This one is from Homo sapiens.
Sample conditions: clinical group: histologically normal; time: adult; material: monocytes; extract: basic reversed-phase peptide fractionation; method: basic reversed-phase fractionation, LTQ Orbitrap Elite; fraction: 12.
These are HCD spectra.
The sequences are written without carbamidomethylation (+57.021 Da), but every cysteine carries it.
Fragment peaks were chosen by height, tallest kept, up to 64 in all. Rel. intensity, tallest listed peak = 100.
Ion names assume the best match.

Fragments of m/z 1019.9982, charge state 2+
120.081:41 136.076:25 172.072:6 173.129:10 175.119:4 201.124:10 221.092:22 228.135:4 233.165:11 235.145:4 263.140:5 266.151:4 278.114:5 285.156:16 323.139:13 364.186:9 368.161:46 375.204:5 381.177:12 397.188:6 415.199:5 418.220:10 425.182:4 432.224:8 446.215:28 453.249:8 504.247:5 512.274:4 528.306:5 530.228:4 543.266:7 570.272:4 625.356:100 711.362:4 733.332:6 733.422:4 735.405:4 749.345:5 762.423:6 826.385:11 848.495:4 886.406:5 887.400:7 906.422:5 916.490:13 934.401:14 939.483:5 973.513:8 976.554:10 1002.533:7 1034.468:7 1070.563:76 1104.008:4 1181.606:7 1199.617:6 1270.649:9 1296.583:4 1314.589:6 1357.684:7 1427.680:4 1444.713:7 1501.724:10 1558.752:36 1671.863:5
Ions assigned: 120.081: imm(F); 136.076: imm(Y); 221.092: b2; 228.135: internal IGG; 266.151: internal PPA; 368.161: b3; 375.204: internal GFIG; 381.177: internal EPGP; 446.215: internal PGPGH; 528.306: y5; 543.266: internal PGPGHP; 625.356: y6; 762.423: y7; 916.490: y9; 973.513: y10; 1070.563: y11; 1181.606: y12-H2O; 1199.617: y12; 1270.649: y13; 1357.684: y14; 1444.713: y15; 1501.724: y16; 1558.752: y17
First choice: YGFIGGSSAEPGPGHPPADLI
ID confidence: 99%
Calculated monoisotopic mass: 2037.9796 Da | Share of listed intensity explained: 64% | Bond coverage: 14 of 20 | Protein: Carabin (TBC1D10C, Q8IV04) | Residues: 40-60 | Species: Homo sapiens | Residues whose order the peaks leave open: Y1-G2, P13-G14, P17-I21